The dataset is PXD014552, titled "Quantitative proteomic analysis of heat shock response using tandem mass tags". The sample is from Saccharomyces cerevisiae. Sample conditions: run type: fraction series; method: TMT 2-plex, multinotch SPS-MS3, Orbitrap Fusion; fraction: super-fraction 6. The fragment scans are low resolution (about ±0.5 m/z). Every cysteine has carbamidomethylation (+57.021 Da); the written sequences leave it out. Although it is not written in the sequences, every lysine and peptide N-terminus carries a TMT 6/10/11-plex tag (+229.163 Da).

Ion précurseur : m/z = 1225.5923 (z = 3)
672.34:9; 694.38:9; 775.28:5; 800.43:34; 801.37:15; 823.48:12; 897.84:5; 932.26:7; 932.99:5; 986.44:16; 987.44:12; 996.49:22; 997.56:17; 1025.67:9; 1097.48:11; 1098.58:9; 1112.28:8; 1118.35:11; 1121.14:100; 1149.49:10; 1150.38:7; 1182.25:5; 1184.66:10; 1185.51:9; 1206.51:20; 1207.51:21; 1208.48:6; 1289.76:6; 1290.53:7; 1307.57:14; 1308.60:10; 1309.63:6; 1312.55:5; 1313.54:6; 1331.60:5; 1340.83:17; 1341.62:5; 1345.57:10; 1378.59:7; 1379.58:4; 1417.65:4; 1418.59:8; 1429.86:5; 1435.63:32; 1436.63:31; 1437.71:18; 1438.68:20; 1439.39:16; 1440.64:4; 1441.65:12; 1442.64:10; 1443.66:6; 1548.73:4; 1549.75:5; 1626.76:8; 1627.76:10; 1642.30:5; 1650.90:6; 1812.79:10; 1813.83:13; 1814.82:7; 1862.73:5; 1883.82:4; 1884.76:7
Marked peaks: b4 672.34, y4 694.38, b5 800.43, b5 M+1 801.37, y5 823.48, b15-18(2+) 897.84, y6 986.44, y6 M+1 987.44, b7 996.49, b7 M+1 997.56, b8 1097.48, b8 M+1 1098.58, y7 1149.49, y7 M+1 1150.38, y20(2+) 1182.25, b9 or b21(2+) 1184.66, y8 1206.51, y22(2+) 1289.76, y9-17 1290.53, y9 1307.57, y9 M+1 1308.60, b10 1312.55, b24(2+) 1345.57, y10 1378.59, y10 M+1 1379.58, y11-17 1418.59, y11 1435.63, y11 M+1 1436.63, y25(2+) 1438.68, b11 1441.65, b11 M+1 1442.64, y12 1548.73, b13 1626.76, b15 1812.79, b15 M+1 1813.83, y15 1862.73, b16 1883.82
Leading candidate: QEGQQPVTSQEGQSVADQIGATGYYECSAK (99%)
Mods: only the fixed ones
Calculated mass: 3673.7572 Da
Precursor mass error: -0.6 ppm
Backbone bonds with an ion: 18 of 29
Neutral mass: 3673.755 Da
Residues the ladder does not order: Q1-Q4, P6-V7, S9-Q10, G12-Q13, S14-V15, D17-Q18, C27-K30